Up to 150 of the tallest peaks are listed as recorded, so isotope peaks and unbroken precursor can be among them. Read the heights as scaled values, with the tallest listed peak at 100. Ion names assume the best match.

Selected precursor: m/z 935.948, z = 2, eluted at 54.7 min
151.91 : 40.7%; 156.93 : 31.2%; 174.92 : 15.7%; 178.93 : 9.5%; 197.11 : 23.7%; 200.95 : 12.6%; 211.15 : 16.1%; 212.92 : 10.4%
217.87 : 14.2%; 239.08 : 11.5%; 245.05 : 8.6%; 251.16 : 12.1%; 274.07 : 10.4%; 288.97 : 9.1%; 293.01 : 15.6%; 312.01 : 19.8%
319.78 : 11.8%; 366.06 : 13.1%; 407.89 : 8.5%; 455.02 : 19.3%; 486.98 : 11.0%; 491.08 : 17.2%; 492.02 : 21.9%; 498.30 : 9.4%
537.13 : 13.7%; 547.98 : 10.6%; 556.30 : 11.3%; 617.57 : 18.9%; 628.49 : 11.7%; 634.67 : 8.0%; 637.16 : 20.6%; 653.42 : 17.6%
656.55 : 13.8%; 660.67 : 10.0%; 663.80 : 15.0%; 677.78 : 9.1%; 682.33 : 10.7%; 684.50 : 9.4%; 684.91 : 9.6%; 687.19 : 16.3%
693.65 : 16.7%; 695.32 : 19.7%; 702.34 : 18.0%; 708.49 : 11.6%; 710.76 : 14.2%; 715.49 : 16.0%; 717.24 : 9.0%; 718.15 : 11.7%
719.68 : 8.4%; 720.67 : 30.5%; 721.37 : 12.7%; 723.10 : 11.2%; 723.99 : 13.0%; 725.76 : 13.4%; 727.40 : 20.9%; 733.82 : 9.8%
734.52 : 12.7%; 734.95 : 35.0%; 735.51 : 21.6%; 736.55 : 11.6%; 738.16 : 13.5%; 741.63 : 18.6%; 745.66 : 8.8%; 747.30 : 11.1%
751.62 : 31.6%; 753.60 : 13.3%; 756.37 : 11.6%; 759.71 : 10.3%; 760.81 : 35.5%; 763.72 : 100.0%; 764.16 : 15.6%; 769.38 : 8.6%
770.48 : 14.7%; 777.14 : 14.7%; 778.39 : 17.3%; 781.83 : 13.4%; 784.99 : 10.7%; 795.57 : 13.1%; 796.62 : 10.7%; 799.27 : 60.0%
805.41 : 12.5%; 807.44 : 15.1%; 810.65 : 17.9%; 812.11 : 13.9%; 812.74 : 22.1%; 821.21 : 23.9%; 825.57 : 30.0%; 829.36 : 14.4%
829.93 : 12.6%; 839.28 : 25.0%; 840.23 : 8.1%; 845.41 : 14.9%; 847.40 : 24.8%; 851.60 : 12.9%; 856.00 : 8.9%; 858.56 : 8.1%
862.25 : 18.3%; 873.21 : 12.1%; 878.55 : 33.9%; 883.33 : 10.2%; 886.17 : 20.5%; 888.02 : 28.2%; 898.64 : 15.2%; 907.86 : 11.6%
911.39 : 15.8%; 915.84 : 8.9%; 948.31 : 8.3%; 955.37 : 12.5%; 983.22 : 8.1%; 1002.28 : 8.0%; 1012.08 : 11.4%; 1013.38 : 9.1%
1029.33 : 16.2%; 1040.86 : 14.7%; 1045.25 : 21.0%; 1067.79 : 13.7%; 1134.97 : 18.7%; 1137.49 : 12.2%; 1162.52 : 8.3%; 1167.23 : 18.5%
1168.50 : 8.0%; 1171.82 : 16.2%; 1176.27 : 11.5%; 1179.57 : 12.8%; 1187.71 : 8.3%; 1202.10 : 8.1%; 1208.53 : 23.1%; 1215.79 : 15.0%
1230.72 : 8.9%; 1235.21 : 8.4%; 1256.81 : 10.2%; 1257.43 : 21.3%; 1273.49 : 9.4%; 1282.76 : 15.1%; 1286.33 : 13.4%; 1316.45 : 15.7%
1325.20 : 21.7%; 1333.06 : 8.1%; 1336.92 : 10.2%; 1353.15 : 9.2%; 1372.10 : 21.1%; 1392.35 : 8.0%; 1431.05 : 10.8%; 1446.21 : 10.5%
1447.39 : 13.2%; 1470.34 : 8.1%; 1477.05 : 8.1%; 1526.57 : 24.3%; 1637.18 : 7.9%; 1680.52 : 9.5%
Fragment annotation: 156.93: y1-H2O, 274.07: b3, 684.50: b7 or y6-H2O, 702.34: y6, 763.72: y14²⁺, 799.27: y15²⁺, 1187.71: y11, 1208.53: b13-H2O, 1316.45: y12, 1526.57: y14
Best candidate: GTDAPIENEAGNGLKNDR
Posterior probability: 95%
Modified residues: none | Molecular formula: C75H123N25O31 | Intensity explained: 13% | Bonds covered: 5 of 17 | Protein's organism: Cupriavidus necator | Stretches of unproven order: G1-D3, P5-I6, N8-N12, G13-R18

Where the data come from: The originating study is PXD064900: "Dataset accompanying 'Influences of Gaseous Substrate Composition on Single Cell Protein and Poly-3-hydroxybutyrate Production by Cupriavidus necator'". Source species: Cupriavidus necator H16. Experimental condition: strain: H16 (ATCC 17699); material: cell pellet; medium: defined minimal medium DSM 55 modified. Proteolysis was carried out with trypsin. Source instrument: Orbitrap Fusion Lumos. Fragment tolerance: 0.5 m/z.